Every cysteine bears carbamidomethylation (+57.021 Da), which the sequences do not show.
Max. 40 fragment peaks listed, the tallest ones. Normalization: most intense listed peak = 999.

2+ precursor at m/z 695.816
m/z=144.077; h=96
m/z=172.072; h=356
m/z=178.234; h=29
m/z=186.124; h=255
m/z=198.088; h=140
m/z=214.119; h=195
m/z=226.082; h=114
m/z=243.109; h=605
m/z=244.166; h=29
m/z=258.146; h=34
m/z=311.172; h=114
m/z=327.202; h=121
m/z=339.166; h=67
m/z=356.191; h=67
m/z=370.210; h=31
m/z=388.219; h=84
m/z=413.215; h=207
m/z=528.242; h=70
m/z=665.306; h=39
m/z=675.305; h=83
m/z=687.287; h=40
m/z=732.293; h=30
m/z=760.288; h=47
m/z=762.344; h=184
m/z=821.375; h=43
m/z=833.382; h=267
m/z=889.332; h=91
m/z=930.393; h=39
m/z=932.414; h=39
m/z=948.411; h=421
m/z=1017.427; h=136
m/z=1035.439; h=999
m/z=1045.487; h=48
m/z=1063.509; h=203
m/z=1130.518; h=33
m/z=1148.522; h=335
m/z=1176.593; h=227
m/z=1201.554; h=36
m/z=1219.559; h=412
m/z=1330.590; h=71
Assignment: [Carbamyl]-QALSDASFDHEK
ID confidence: 80%
Annotation: 144.077 = a(1) | 172.072 = b(1) | 226.082 = b(2)-NH3 | 243.109 = b(2) | 258.146 = y(2)-H2O | 339.166 = b(3)-NH3 | 356.191 = b(3) | 413.215 = y(3) | 528.242 = y(4) | 675.305 = y(5) | 762.344 = y(6) | 833.382 = y(7) | 930.393 = y(8)-H2O | 948.411 = y(8) | 1017.427 = y(9)-H2O | 1035.439 = y(9) | 1130.518 = y(10)-H2O | 1148.522 = y(10) | 1201.554 = y(11)-H2O | 1219.559 = y(11)

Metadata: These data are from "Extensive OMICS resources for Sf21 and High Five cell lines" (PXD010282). The study's record names Spodoptera frugiperda and Trichoplusia ni. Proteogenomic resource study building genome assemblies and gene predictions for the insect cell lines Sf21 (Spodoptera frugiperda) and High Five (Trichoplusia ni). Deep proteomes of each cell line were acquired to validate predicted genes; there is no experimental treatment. Recorded for this sample: strain: High Five; material: cells; extract: tryptic peptides, high pH reversed-phase prefractionated; method: MaxQuant Andromeda peak list, HCD FTMS. Digestion was done with trypsin. Multiply charged fragments may be listed at their singly charged m/z, since the data were charge-deconvoluted.